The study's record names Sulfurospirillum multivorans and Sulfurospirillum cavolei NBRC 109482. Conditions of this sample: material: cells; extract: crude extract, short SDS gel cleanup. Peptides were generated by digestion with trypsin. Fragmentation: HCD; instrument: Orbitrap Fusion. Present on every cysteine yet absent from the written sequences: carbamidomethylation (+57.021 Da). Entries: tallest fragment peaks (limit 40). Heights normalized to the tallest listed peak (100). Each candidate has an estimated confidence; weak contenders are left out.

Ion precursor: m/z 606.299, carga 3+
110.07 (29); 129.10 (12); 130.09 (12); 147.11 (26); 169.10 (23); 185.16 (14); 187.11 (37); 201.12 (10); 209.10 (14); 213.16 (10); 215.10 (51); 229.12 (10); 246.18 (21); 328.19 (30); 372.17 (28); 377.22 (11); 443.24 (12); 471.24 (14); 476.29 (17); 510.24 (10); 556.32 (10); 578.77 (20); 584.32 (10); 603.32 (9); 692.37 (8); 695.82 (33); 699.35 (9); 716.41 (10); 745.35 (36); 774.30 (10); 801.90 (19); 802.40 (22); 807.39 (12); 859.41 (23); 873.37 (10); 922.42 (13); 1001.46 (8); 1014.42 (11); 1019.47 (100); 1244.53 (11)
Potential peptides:
  VDIVYAHPN[+0.9840]DTDVMVK (confidence 99%)
Modified residues: deamidation on N9
Matched intensity: 84%
Backbone bonds with an ion: 13 of 15
Residues the ladder does not order: Y5-A6, T11-D12
Ions assigned: H immonium = 110.07, y1-H2O = 129.10, y1-NH3 = 130.09, y1 = 147.11, IV-CO internal = 185.16, a2 = 187.11, DI-CO internal = 201.12, AH internal = 209.10, IV internal = 213.16, b2 = 215.10, DI internal = 229.12, y2 = 246.18, b3 = 328.19, YAH internal = 372.17, y3 = 377.22, VYAH internal = 471.24, y4 = 476.29, y9^2 = 510.24, y10^2 = 578.77, y6 = 692.37, y12^2 = 695.82, y13^2 = 745.35, y14^2 = 801.90, y14^2 iso1 = 802.40, y7 = 807.39, y15^2 = 859.41, y8 = 922.42, y9-H2O = 1001.46, y9 = 1019.47